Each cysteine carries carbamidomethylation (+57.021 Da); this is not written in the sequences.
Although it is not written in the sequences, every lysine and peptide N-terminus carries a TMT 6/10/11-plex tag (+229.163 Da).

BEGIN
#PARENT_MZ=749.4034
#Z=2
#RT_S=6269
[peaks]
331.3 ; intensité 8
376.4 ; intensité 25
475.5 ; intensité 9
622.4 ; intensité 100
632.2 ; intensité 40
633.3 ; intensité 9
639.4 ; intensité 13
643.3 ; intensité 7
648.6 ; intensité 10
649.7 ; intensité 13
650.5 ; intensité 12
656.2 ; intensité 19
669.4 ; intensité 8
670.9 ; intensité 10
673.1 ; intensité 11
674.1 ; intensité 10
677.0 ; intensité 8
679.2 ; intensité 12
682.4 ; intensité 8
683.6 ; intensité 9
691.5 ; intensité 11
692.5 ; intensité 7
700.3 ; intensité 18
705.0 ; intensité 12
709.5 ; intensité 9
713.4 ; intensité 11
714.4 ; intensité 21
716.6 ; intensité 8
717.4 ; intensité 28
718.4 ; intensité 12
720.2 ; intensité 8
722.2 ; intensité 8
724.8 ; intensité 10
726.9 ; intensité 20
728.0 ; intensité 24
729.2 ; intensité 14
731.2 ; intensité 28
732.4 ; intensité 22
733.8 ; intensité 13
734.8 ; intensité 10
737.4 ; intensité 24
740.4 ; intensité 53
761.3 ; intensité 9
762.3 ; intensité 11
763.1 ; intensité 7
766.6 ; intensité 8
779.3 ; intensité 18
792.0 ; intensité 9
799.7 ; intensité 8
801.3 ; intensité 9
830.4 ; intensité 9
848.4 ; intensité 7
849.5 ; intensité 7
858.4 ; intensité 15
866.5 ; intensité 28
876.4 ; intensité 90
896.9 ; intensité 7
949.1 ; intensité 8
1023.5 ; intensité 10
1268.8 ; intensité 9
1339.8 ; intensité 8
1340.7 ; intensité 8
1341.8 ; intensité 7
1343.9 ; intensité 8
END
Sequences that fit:
- TWDEN[Deamidated]FVK: 99%
Theoretical neutral mass: 1496.7917 Da
Organism: Paratrimastix pyriformis
Marked peaks: y3 = 622.4, b5 = 876.4, p-H2O^2 = 740.4, b3 = 632.2, y5 = 866.5, y1 = 376.4, y4 = 737.4, b5-H2O = 858.4, b6 = 1023.5, b4 = 761.3, b3 iso1 = 633.3, y2 = 475.5, b1 = 331.3, y5-NH3 = 849.5

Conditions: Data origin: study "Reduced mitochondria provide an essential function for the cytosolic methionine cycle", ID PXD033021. The sample derives from Paratrimastix pyriformis. Experimental condition: material: cells; tmt channels: differential centrifugation subcellular fractions (LOPIT). The protease used was trypsin. Recorded with CID fragmentation (instrument: Orbitrap Fusion). Low-resolution MS/MS; allow 0.5 m/z on fragment masses.